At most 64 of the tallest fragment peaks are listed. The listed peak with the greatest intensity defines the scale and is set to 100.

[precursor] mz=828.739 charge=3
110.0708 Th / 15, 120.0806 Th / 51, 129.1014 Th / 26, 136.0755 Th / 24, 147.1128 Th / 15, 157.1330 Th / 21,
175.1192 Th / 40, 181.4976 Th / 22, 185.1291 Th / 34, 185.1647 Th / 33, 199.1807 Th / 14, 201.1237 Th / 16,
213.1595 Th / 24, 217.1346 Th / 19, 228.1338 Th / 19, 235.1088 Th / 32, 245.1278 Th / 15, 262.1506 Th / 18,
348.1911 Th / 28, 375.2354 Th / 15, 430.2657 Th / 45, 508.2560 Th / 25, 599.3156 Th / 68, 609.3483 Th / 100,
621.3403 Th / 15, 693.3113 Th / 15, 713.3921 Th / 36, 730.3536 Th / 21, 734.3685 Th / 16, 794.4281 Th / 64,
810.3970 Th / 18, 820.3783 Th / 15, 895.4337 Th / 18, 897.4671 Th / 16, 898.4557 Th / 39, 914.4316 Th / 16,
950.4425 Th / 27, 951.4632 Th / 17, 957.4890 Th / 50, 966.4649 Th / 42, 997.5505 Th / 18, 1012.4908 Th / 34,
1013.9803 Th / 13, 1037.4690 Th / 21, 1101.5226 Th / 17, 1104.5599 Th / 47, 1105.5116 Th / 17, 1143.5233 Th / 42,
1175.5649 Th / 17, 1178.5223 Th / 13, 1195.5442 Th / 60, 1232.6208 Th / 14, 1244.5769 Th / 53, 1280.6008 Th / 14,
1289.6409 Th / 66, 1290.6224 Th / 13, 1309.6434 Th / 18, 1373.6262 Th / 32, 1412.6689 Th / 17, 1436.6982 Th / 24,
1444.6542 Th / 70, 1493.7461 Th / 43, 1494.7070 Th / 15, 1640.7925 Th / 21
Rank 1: LASSVGSQNFGFGGAFYGQPHLSR (almost certain)
Calculated monoisotopic mass: 2483.1982 Da
Intensity explained: 34%
Cleavages seen: 13 of 23
From protein: Probable ATP-dependent 6-phosphofructokinase (TGME49_240890, A0A125YZ29)
Precursor neutral mass: 2483.195 Da
Order taken from the database: L1-A2, S3-V5, G6-N9, F10-G11, G14-A15, G18-Q19, P20-H21
Peak assignments: y1+ +R = 175.1192 | y2+ +S = 262.1506 | y3+ +L = 375.2354 | y5+ +PH = 609.3483 | y7+ +GQ = 794.4281 | y8+ +Y = 957.4890 | y9+ +F = 1104.5599 | y11+ +GA = 1232.6208 | y12+ +G = 1289.6409 | y13+ +F = 1436.6982 | y15+ +FG = 1640.7925 | y19++ = 1013.9803 | b2+ +LA = 185.1291 | y2-NH3+ = 245.1278 | a2+ = 157.1330 | Imm-H = 110.0708 | Imm-F = 120.0806 | Imm-Y = 136.0755

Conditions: The analysed material came from Toxoplasma gondii ME49. Conditions of this sample: strain: ME49; extract: in-gel tryptic digest. Proteins were cut into peptides with trypsin. Source instrument: Orbitrap Eclipse.